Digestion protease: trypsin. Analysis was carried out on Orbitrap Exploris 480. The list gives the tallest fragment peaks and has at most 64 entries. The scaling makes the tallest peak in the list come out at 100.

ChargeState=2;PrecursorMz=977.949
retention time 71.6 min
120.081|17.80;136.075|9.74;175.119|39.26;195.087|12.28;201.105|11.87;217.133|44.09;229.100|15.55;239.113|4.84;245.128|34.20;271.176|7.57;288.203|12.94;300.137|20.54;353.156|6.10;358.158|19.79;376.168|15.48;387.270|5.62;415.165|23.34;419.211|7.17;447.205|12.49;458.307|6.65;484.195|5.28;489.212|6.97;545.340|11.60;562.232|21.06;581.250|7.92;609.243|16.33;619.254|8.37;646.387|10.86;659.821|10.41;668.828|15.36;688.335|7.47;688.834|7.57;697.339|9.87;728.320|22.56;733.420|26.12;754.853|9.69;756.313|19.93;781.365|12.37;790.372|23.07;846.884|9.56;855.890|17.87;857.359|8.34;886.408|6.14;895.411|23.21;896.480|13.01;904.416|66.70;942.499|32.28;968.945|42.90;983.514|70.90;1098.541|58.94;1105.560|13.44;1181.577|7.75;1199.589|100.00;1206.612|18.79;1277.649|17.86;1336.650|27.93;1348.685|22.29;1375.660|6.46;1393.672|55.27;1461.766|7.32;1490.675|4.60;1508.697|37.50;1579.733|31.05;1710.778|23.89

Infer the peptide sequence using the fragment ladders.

The neutral mass of the precursor (m/z 977.949, 2+) is 1953.883 Da.

Starting from water plus a proton (19.018), the y series reads from the C-terminus:
y1 175.119: +156.101 = R
y2 288.203: +113.084 = L/I
y3 387.270: +99.067 = V
y4 458.307: +71.037 = A
y5 545.340: +87.033 = S
y6 646.387: +101.047 = T
y7 733.420: +87.033 = S
y8 896.480: +163.060 = Y
y9 983.514: +87.034 = S
y10 1098.541: +115.027 = D
y11 1199.589: +101.048 = T
y12 1336.650: +137.061 = H
y13 1393.672: +57.022 = G
y14 1508.697: +115.025 = D
y15 1579.733: +71.036 = A
y16 1710.778: +131.045 = M
Subtracting the last y ion from MH+: 244.11 = possibly F + P, or L/I + M (order not shown)

b series, N-terminal residue first, counted from a proton (1.007):
b2 245.128: +244.121 = possibly F + P, or L/I + M (order not shown)
b3 376.168: +131.040 = M
b4 447.205: +71.037 = A
b5 562.232: +115.027 = D
b6 619.254: +57.022 = G
b7 756.313: +137.059 = H
b8 857.359: +101.046 = T

That gives {244.121}MADGHTDSYSTSAVLR; these steps do not settle the rest. Each L may be isoleucine.

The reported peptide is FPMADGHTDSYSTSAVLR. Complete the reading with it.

- FP: calculated 244.121, observed 244.121
The peptide's calculated mass is 1953.889 Da.

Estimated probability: 0.99
Fragment assignments:
- 175.12: y1
- 288.20: y2
- 387.27: y3
- 458.31: y4
- 545.34: y5
- 646.39: y6
- 733.42: y7
- 896.48: y8
- 983.51: y9
- 1098.54: y10
- 1199.59: y11
- 1336.65: y12
- 668.83: y12++
- 1393.67: y13
- 697.34: y13++
- 1508.70: y14
- 754.85: y14++
- 1579.73: y15
- 790.37: y15++
- 1710.78: y16
- 855.89: y16++
- 904.42: y17++
- 245.13: b2
- 376.17: b3
- 447.21: b4
- 562.23: b5
- 619.25: b6
- 756.31: b7
- 857.36: b8
- 271.18: y2-NH3
- 1181.58: y11-H2O
- 659.82: y12-H2O++
- 1375.66: y13-H2O
- 688.34: y13-H2O++
- 1490.68: y14-H2O
- 781.37: y15-H2O++
- 846.88: y16-H2O++
- 895.41: y17-H2O++
- 358.16: b3-H2O
- 217.13: a2
- 419.21: a4
- 728.32: a7
- 968.95: precursor-H2O++
- 195.09: internal GH
- 201.11: internal PM-CO
- 229.10: internal PM
- 239.11: internal HT
- 300.14: internal PMA
- 415.17: internal PMAD
- 609.24: internal PMADGH
- 120.08: imm F
- 136.08: imm Y
- 688.83: y13-H2O++ M+1